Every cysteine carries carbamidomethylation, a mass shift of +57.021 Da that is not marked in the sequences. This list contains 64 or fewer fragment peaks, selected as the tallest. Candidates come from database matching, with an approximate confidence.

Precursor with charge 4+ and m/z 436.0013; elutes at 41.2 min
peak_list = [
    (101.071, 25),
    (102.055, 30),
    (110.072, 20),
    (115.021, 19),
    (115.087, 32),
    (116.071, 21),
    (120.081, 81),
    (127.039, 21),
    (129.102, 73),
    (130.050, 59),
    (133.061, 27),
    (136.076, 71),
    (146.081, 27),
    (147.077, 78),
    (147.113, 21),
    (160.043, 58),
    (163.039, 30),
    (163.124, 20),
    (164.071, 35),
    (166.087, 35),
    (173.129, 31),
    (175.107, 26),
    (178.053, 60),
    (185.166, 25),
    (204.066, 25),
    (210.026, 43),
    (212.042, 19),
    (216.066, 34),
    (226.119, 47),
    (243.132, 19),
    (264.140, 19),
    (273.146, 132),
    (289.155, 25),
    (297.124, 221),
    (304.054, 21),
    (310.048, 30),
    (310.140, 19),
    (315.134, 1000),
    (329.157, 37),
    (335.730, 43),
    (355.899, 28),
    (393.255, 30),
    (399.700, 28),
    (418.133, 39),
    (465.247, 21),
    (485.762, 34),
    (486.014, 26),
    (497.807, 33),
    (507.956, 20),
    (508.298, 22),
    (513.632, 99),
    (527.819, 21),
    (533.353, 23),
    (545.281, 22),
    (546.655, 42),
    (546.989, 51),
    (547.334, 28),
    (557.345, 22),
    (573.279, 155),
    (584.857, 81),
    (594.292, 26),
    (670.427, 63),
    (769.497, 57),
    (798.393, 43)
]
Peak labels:
175.107  y2 +VG
584.857  y12++
329.157  b3 +DGR
573.279  b5 +PF
798.393  b7 +PQ
399.700  b7++
527.819  y11-NH3++
545.281  a5
101.071  immonium Q
120.081  immonium F
Peptide call: DGRPFPQVIKSKGGVVG
Est. probability: 0.90
Modifications: none
Chemical formula: C78H129N23O22
Theoretical neutral mass: 1739.9683 Da
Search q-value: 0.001
Protein match: Fructose-bisphosphate aldolase A (ALDOA, P04075)
Protein's organism: Homo sapiens
Neutral mass: 1739.976 Da
Order not fixed by the main ion series: D1-R3, P4-F5, P6-Q7, V8-V15, V16-G17

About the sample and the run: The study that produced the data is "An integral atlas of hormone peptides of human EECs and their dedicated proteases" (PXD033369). The sample was taken from Homo sapiens. Experimental condition: genotype: CPE knockout. Enzyme field: none; sample not digested. The instrument was Orbitrap Exploris 480.